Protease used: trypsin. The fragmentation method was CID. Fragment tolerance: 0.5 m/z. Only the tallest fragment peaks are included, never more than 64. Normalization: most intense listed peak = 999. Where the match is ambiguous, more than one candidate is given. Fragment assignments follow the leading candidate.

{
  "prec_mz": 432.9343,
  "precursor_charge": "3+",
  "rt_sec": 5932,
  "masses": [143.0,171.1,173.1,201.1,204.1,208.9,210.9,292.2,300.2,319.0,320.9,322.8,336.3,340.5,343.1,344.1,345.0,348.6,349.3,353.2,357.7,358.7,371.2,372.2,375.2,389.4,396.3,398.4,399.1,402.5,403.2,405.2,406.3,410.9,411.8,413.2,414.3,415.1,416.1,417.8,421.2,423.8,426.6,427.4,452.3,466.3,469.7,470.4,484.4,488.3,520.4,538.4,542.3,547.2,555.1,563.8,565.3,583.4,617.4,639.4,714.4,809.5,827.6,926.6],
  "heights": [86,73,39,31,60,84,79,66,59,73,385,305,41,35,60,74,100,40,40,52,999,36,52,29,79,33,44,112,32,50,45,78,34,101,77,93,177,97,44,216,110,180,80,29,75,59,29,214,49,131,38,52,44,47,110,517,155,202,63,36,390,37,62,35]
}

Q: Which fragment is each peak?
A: 204.1 [y(2) +GK], 375.2 [y(3) +K[+43.0058]], 488.3 [y(4) +L], 617.4 [y(5) +E], 714.4 [y(6) +P], 357.7 [y(6) 2+], 827.6 [y(7) +L], 414.3 [y(7) 2+], 926.6 [y(8) +V], 520.4 [y(9) 2+ +L], 563.8 [y(10) 2+ +S], 171.1 [b(2) +AV], 371.2 [b(4) +SL], 470.4 [b(5) +V], 583.4 [b(6) +L], 292.2 [b(6) 2+], 353.2 [b(4)-H2O], 452.3 [b(5)-H2O], 565.3 [b(6)-H2O], 143.0 [a(2)]

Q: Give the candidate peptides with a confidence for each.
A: AVSLVLPELK[+43.0058]GK, probability 0.90